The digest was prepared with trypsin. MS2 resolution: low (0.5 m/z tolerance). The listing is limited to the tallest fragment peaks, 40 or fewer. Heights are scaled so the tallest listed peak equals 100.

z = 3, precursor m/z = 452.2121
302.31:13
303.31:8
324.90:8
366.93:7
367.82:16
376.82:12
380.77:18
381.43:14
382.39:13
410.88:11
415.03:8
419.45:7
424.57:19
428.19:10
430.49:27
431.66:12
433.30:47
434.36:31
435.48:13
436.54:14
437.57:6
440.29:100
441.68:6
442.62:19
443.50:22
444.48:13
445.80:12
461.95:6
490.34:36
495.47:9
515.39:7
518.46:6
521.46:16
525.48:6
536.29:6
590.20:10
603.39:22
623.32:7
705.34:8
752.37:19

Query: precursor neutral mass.
M = (m/z − 1.00728) × 3 = 1353.614 Da.

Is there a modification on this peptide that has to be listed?
None.

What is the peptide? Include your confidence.
HPAETSELDNNK - very strong

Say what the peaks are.
y(5)^2+ (302.31), y(6)^2+ (366.93), b(7)-H2O^2+ (367.82), b(7)^2+ (376.82), b(8)^2+ (433.30), y(4) (490.34), y(9)^2+ (525.48), b(5) (536.29), y(5) (603.39), b(6) (623.32), b(7) (752.37)

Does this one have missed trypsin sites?
No, none.